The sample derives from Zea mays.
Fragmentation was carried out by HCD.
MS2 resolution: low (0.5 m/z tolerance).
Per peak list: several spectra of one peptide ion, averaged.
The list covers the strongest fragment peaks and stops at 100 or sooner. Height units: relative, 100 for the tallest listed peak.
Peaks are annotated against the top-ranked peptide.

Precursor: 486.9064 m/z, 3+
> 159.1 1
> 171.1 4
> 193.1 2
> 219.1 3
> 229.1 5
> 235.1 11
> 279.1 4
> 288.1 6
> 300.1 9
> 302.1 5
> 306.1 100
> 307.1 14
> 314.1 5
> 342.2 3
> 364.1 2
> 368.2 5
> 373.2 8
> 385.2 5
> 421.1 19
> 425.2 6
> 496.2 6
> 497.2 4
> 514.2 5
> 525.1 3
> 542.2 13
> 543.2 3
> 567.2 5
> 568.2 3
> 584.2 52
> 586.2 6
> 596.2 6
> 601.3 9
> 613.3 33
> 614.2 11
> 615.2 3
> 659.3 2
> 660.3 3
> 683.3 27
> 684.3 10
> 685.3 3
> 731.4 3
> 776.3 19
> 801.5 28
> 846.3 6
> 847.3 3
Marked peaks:
mz,ion
288.1,y2-H2O
306.1,y2
314.1,b3
342.2,y5++
385.2,a4
421.1,y3
514.2,a5
542.2,b5
543.2,b5 isotope
567.2,y4-NH3
584.2,y4
596.2,b6-NH3
613.3,b6
614.2,b6 isotope
683.3,y5
684.3,y5 isotope
776.3,b7
846.3,y6
847.3,y6 isotope
Top candidate: KNAVEAYVYDMR
Conf.: confident
Modified residues: none | Formula: C64H99N17O20S | Monoisotopic mass: 1457.6973 Da | Share of listed intensity explained: 69% | Residues the ladder does not order: K1-A3, V4-E5, M11-R12